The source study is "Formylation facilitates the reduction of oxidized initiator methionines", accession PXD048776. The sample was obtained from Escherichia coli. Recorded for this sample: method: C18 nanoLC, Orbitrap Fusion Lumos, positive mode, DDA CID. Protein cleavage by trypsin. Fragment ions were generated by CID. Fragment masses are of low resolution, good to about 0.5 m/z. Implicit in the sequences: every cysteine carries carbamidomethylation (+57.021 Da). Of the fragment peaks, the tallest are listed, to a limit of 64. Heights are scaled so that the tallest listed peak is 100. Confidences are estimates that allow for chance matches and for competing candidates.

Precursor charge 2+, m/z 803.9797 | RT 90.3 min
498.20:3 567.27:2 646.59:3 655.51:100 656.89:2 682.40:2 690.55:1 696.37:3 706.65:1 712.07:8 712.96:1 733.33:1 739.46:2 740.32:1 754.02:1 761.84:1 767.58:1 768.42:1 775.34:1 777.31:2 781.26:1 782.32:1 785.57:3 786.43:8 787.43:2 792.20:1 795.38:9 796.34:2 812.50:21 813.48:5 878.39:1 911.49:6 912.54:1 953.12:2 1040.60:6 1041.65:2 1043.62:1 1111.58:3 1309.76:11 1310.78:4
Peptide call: ALIPTAEVPLTNLVR
Certainty: firm
Molecular formula: C73H127N19O21 | Monoisotopic mass: 1605.9454 Da | Error: -0.3 ppm | Intensity explained: 75% | Species: Escherichia coli | Measured neutral mass: 1605.945 Da
Matched peaks: 567.27 is b6+, 655.51 is y12++, 696.37 is b7+, 712.07 is y13++, 812.50 is y7+, 813.48 is y7+ M+1, 911.49 is y8+, 912.54 is y8+ M+1, 1040.60 is y9+, 1041.65 is y9+ M+1, 1111.58 is y10+, 1309.76 is y12+, 1310.78 is y12+ M+1